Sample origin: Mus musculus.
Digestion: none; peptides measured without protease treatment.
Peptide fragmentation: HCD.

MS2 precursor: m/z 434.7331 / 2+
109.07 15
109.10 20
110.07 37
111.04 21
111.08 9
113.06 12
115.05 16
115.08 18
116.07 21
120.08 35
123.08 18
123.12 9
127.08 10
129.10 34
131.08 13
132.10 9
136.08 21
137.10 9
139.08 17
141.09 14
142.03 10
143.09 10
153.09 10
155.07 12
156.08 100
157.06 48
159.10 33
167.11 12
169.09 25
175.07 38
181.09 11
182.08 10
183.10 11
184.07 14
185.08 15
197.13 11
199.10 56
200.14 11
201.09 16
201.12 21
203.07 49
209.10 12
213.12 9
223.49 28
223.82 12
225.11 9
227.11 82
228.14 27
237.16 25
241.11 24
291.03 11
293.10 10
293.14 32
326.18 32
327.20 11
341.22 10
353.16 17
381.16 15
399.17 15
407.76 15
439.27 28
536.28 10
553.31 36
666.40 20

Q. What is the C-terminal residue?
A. That is histidine (H).

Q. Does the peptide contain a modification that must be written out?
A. No, none.

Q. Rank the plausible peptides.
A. SDLNLVAH
How sure: 99%

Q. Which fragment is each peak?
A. 110.07 (imm(H)); 156.08 (y1); 175.07 (a2); 203.07 (b2); 209.10 (y2-H2O); 227.11 (y2); 326.18 (y3); 327.20 (int(NLV)); 341.22 (int(LNL)); 439.27 (y4); 536.28 (y5-NH3); 553.31 (y5); 666.40 (y6)

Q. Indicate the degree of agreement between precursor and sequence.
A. Theory gives m/z 434.7298; the error is then +7.6 ppm.